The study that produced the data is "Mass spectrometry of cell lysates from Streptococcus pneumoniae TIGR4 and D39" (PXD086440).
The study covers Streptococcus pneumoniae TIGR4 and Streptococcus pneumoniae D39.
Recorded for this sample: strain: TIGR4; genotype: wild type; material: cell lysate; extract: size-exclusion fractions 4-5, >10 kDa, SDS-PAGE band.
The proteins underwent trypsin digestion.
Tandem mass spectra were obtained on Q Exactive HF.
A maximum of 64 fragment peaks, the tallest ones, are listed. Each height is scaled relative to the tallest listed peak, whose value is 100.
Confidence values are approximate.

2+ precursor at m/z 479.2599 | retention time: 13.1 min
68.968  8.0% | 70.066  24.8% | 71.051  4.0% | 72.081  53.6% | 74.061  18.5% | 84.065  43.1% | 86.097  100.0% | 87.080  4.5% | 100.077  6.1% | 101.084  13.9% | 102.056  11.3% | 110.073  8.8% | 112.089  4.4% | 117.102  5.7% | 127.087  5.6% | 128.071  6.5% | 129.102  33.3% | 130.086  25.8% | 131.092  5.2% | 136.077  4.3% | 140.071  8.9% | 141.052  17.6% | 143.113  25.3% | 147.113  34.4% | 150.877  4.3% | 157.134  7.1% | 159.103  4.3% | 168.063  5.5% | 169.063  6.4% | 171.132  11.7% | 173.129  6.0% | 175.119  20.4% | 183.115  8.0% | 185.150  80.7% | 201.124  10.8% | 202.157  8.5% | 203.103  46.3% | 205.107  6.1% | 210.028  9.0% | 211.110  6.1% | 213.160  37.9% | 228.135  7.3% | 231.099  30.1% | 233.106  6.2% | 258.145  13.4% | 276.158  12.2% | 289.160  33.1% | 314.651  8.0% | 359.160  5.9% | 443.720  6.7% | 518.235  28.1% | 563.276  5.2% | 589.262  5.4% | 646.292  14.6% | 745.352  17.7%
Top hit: IVVQGGDNR (confidence 99%)
Modified residues: none | Calculated monoisotopic mass: 956.5039 Da | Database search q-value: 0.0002 | Organism: Streptococcus pneumoniae | Residues the ladder does not order: I1-V2, G5-D7
Annotated peaks: {"72.081": "imm V", "86.097": "imm L/I", "175.119": "y1", "213.160": "b2", "289.160": "y2", "518.235": "y5", "646.292": "y6", "745.352": "y7"}